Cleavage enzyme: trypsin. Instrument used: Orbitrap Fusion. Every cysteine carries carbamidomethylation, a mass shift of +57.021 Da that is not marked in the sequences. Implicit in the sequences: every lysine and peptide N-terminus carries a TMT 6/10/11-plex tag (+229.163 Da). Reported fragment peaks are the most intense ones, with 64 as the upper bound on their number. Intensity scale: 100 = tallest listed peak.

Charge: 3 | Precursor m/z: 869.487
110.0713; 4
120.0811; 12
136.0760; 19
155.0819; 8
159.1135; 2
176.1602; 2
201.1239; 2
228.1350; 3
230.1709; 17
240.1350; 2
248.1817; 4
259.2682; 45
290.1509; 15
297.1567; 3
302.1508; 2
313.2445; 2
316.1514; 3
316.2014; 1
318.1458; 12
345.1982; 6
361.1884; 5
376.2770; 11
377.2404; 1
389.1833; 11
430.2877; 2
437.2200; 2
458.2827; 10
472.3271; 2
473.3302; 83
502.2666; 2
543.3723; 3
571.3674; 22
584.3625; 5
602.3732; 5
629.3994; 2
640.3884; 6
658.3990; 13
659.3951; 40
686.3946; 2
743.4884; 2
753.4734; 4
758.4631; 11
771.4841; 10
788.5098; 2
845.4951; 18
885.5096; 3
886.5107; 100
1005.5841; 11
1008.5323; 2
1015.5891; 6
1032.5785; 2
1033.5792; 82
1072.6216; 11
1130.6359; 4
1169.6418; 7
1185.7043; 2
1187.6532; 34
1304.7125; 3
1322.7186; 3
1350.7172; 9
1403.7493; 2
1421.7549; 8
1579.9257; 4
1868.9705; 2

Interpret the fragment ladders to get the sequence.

The 3+ precursor ion, m/z 869.487, has neutral mass 2605.439 Da.

Start at 19.018 (water plus a proton) and follow the y series from the C-terminus:
y1 376.2770: +357.2592 = K(+229.16)
y2 473.3302: +97.0532 = P
y3 602.3732: +129.0430 = E
y4 659.3951: +57.0219 = G
y5 758.4631: +99.0680 = V
y6 845.4951: +87.0320 = S
y(n) 1072.6216: +227.1265 = a gap that may be A + R, or L/I + N, or Q + V (this step gives no order)
y(n) 1185.7043: +113.0827 = L/I
How far from the last y ion to MH+? 1420.74 = an open gap

b fragments, read from the N-terminus, starting with one proton (1.007):
b1 345.1982: +344.1909 = D with the terminal +229.16
b2 458.2827: +113.0845 = L/I
b3 571.3674: +113.0847 = L/I
b4 658.3990: +87.0316 = S
b5 771.4841: +113.0851 = L/I
b6 886.5107: +115.0266 = D
b7 1033.5792: +147.0685 = F
b8 1130.6359: +97.0567 = P
b9 1187.6532: +57.0173 = G
b10 1350.7172: +163.0640 = Y
b11 1421.7549: +71.0377 = A

Together the steps give DLLSLDFPGYAL<227.1265>SVGEPK, with each open stretch written as its mass. Mass does not tell L from I, so L stands for either.

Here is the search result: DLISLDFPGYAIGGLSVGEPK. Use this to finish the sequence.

The gap of 227.1265 is GGL, calculated 227.127.
The peptide's calculated mass is 2605.441 Da.

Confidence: very strong
Matched peaks: 376.2770 -> y1; 473.3302 -> y2; 602.3732 -> y3; 659.3951 -> y4; 758.4631 -> y5; 845.4951 -> y6; 1072.6216 -> y9; 1185.7043 -> y10; 345.1982 -> b1; 458.2827 -> b2; 571.3674 -> b3; 658.3990 -> b4; 771.4841 -> b5; 886.5107 -> b6; 1033.5792 -> b7; 1130.6359 -> b8; 1187.6532 -> b9; 1350.7172 -> b10; 1421.7549 -> b11; 584.3625 -> y3-H2O; 640.3884 -> b4-H2O; 753.4734 -> b5-H2O; 1169.6418 -> b9-H2O; 1403.7493 -> b11-H2O; 430.2877 -> a2; 543.3723 -> a3; 743.4884 -> a5; 1005.5841 -> a7; 1322.7186 -> a10; 155.0819 -> int. PG; 201.1239 -> int. IS; 228.1350 -> int. IGG; 302.1508 -> int. FPG; 316.1514 -> int. SLD; 318.1458 -> int. PGY; 389.1833 -> int. PGYA; 502.2666 -> int. PGYAI; 120.0811 -> imm F; 136.0760 -> imm Y; 230.1709 -> tag ion